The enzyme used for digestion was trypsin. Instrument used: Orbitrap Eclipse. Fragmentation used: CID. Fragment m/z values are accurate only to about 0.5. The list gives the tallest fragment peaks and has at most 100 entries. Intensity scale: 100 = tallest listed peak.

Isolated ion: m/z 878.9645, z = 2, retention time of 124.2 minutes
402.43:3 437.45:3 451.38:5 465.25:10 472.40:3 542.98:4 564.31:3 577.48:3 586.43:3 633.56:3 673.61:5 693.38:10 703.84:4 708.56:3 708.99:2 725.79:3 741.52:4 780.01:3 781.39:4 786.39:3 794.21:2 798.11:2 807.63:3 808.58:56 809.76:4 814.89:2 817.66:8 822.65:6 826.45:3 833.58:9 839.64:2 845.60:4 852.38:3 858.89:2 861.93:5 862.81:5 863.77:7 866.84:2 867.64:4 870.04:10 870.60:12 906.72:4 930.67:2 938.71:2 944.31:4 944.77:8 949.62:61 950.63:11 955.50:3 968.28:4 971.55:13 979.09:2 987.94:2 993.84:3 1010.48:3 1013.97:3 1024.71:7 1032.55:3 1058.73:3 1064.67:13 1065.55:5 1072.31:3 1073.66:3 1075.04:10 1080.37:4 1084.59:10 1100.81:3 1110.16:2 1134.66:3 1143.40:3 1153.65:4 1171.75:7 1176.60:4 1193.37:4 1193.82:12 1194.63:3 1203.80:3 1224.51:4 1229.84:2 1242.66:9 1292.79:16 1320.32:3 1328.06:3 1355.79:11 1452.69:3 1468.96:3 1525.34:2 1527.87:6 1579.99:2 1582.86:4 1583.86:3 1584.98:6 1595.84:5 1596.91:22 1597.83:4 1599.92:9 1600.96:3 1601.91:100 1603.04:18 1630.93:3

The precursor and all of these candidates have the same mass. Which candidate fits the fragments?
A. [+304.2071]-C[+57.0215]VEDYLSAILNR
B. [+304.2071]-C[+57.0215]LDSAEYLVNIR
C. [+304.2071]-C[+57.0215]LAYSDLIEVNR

A
Matched ions (b and y): 19 for A, 10 for B and 5 for C.

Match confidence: confident
Assignments: 949.62 (y8) | 808.58 (b4) | 1292.79 (y11) | 971.55 (b5) | 1064.67 (y9) | 1193.82 (y10) | 1355.79 (b9) | 950.63 (y8 M+1) | 465.25 (b1) | 870.04 (precursor-H2O++) | 1084.59 (b6) | 693.38 (b3) | 1242.66 (b8) | 1171.75 (b7) | 1065.55 (y9 M+1) | 1153.65 (b7-H2O) | 809.76 (b4 M+1) | 1582.86 (b11) | 1468.96 (b10) | 564.31 (b2) | 1583.86 (b11 M+1) | 402.43 (y3) | 1194.63 (y10 M+1) | 586.43 (y5)